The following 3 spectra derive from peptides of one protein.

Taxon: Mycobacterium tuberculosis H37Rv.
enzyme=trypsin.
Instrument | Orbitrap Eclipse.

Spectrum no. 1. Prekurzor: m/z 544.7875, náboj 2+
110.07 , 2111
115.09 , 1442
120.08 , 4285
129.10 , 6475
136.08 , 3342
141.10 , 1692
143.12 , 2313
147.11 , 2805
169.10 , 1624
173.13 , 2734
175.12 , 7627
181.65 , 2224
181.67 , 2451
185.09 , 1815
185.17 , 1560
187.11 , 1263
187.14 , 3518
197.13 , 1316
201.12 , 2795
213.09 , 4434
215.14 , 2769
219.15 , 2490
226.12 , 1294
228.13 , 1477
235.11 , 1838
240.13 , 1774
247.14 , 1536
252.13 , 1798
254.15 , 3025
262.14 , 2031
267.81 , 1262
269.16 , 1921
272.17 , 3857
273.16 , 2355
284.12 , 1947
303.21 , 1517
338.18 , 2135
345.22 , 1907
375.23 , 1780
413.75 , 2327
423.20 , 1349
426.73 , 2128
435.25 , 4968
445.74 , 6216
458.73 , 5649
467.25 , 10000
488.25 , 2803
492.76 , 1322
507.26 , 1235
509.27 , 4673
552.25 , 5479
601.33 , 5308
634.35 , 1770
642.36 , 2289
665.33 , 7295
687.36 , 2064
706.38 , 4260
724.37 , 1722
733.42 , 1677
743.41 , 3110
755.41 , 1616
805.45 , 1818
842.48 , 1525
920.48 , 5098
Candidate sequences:
#1 APDVSIMIDK (99%)
Explained peaks: 129.10: y(1)-H2O | 141.10: a(2) | 147.11: y(1) | 169.10: b(2) | 262.14: y(2) | 284.12: b(3) | 375.23: y(3) | 488.25: y(4)-H2O | 509.27: y(9) 2+ | 601.33: y(5)-H2O | 706.38: y(6) | 805.45: y(7) | 920.48: y(8)

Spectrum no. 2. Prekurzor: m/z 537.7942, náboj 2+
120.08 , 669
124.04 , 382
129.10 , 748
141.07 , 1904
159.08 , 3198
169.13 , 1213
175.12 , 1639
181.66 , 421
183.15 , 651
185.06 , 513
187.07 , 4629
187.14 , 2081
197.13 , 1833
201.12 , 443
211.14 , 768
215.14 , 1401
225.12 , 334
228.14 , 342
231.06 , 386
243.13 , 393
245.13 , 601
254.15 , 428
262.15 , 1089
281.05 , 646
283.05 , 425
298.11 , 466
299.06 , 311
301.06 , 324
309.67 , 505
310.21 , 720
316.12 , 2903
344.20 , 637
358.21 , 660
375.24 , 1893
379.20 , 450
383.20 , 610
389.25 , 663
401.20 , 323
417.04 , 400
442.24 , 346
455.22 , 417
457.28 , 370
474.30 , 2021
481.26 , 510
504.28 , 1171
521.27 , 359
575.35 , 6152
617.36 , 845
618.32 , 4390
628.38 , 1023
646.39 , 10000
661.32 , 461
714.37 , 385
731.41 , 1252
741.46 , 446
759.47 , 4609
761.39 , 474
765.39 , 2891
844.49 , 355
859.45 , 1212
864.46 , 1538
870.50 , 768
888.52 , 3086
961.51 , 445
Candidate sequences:
#1 GEELATVLSR (99%)
Explained peaks: 159.08: a(2) | 175.12: y(1) | 187.07: b(2) | 201.12: internal-TV | 215.14: internal-EL-CO | 225.12: internal-EL-H2O | 243.13: internal-EL | 245.13: y(2)-NH3 | 262.15: y(2) | 298.11: b(3)-H2O | 316.12: b(3) | 358.21: y(3)-NH3 | 375.24: y(3) | 457.28: y(4)-NH3 | 474.30: y(4) | 575.35: y(5) | 628.38: y(6)-H2O | 646.39: y(6) | 741.46: y(7)-H2O | 759.47: y(7) | 870.50: y(8)-H2O | 888.52: y(8)
Probable second peptide in the scan: LPVFPSATSR (2+), giving 211.14: b(2) | 310.21: b(3) | 521.27: y(5) | 618.32: y(6) | 765.39: y(7) | 864.46: y(8) | 961.51: y(9)

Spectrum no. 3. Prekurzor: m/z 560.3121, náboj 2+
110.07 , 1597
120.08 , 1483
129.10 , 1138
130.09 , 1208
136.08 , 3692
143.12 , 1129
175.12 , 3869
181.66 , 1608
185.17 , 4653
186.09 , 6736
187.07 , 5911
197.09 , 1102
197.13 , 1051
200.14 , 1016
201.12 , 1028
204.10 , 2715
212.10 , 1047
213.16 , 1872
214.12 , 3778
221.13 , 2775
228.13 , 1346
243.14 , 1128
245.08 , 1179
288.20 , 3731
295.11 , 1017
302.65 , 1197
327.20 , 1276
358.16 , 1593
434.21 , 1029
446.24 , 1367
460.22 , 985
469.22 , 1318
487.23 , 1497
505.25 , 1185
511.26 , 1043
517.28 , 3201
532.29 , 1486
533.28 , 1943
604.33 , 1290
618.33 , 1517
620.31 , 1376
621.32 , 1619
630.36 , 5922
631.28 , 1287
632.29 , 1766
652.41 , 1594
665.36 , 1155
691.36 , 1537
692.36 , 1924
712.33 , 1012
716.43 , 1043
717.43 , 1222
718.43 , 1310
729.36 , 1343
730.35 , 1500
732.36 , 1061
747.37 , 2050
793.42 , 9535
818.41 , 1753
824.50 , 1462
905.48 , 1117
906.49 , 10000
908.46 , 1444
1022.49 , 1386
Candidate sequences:
#1 VNLYLAVGDR (99%)
Explained peaks: 136.08: Y immonium | 175.12: y(1) | 197.09: b(2)-NH3 | 214.12: b(2) | 228.13: internal-AVG | 327.20: b(3) | 446.24: y(4) | 517.28: y(5) | 630.36: y(6) | 793.42: y(7) | 906.49: y(8)
Probable second peptide in the scan: LVLTASGGPFR (2+), giving 213.16: b(2) | 533.28: y(5) | 620.31: y(6) | 691.36: y(7) | 905.48: y(9)

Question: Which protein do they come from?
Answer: 4-diphosphocytidyl-2-C-methyl-D-erythritol kinase (ispE, P9WKG7).

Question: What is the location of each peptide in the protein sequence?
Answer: VNLYLAVGDR (26-35), APDVSIMIDK (98-107), GEELATVLSR (168-177).

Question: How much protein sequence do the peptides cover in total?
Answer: Coverage by residue: 30 of 318 (9%).